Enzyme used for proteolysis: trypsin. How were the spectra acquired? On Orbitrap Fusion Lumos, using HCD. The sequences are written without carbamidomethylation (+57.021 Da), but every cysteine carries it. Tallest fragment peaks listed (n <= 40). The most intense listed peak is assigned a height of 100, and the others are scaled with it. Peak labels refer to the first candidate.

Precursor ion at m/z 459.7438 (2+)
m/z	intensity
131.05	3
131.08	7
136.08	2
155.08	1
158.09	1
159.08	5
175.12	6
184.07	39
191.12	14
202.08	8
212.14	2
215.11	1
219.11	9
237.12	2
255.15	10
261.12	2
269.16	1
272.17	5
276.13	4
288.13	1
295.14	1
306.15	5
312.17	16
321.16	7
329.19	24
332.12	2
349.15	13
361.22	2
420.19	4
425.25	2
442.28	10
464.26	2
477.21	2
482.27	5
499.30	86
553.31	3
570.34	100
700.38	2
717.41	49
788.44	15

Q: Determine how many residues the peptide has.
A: A total of 9 residues.

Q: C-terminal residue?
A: R (arginine).

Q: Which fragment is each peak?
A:
  175.12 y1
  272.17 y2
  329.19 y3
  442.28 y4
  499.30 y5
  570.34 y6
  717.41 y7
  788.44 y8
  131.05 b1
  202.08 b2
  349.15 b3
  420.19 b4
  477.21 b5
  158.09 y1-17
  255.15 y2-17
  312.17 y3-17
  425.25 y4-17
  482.27 y5-17
  553.31 y6-17
  700.38 y7-17
  184.07 b2-18
  321.16 a3
  155.08 internal GP
  191.12 internal AF-28
  219.11 internal AF
  276.13 internal FAG

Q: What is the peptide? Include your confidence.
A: [+43.0058]-SAFAGLGPR (fairly confident)

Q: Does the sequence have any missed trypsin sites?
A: It has none.

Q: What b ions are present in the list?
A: b1, b2, b3, b4 and b5.

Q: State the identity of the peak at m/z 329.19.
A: The identity of the m/z 329.19 peak is y3: the last 3 residues (GPR), charge 1+.